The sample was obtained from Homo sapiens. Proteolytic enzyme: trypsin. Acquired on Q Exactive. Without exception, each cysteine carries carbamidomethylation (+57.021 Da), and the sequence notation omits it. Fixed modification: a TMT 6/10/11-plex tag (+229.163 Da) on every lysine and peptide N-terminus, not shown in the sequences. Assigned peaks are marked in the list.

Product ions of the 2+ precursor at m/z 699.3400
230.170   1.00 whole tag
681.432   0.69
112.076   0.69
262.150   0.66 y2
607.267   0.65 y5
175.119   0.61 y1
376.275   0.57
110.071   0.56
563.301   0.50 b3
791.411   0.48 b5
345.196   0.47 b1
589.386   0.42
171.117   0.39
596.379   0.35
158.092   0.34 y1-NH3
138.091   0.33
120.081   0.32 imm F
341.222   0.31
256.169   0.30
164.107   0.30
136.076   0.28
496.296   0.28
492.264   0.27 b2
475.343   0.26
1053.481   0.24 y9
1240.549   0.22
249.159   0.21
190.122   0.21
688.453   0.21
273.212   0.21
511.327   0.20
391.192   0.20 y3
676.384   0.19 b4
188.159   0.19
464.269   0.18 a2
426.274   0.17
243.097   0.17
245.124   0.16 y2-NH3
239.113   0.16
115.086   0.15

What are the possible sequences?
DFALDSEESR
Confidence: 99%

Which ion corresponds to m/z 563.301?
The peak at m/z 563.301 belongs to b3, i.e. the first 3 residues (DFA), charge 1+.